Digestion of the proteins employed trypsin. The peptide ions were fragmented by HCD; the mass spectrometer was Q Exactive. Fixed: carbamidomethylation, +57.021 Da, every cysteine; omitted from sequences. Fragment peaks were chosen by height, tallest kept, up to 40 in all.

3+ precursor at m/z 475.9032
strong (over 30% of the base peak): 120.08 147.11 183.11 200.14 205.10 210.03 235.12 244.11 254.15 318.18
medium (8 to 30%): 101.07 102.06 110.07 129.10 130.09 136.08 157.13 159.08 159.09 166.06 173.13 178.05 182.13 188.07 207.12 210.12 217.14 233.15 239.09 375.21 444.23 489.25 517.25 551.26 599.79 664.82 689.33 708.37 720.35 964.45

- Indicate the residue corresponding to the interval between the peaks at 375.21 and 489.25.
  The difference is 114.04, which corresponds to asparagine (N), residue mass 114.04.

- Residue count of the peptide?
  Length: 12 residues.

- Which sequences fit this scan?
  1) QVPHFQAENPMK (confidence 99%)

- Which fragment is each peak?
  a1 at 101.07 | imm. E at 102.06 | imm. H at 110.07 | imm. F at 120.08 | y1-H2O at 129.10 | y1-NH3 at 130.09 | y1 at 147.11 | a2 at 200.14 | b2-H2O at 210.12 | y3 at 375.21 | b4-H2O at 444.23 | y4 at 489.25 | b9-H2O++ at 517.25 | y9++ at 551.26 | y10++ at 599.79 | y6 at 689.33 | b6-NH3 at 720.35 | y8 at 964.45

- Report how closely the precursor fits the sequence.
  m/z calculated: 475.9030. Resulting error: +0.5 ppm.

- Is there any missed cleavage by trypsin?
  No missed cleavages.

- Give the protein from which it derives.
  Uncharacterized protein (AXG93_593s1300, A0A176WRR7), residues 36 to 47 (not unique: other genes encoding it, 1).

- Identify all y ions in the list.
  y1, y3, y4, y6, y8, y9 and y10.